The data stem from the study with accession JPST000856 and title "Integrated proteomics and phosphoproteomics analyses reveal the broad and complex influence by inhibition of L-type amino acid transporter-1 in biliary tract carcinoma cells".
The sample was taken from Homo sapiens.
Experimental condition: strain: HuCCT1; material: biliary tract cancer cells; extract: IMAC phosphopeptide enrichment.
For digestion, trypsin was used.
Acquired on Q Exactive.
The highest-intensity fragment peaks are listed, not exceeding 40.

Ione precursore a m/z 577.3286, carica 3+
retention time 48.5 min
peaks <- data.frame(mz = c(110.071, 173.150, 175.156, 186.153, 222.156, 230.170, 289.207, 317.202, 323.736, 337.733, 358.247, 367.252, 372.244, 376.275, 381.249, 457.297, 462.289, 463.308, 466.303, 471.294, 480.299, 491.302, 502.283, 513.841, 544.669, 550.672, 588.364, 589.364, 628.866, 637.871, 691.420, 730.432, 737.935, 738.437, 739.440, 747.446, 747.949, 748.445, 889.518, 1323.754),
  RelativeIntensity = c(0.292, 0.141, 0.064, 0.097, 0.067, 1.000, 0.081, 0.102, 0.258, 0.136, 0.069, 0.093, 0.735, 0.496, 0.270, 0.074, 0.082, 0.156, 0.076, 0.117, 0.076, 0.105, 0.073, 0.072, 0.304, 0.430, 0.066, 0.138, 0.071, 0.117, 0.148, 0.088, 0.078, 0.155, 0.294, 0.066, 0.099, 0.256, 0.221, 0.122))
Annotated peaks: y1 +K(tmt) = 376.28; y2 +D = 491.30; y4 +IS = 691.42; y6 +PT = 889.52; b1 +(tmt)-S = 317.20; b2++ +K(tmt) = 337.73; b3-H3PO4++ = 372.24; b5-H3PO4++ = 471.29; b8-H3PO4++ = 628.87; a1 = 289.21; parent-H3PO4+++ = 544.67; intact tag = 230.17
Proposed sequence: (tmt)-SK(tmt)S(ph)PTISDK(tmt)
Confidence in the match: 99%
Molecular formula: C64[13C]12H132N14[15N]3O25P
Error: +0.5 ppm
Neutral mass: 1728.964 Da
Residues whose order the peaks leave open: P4-T5, I6-S7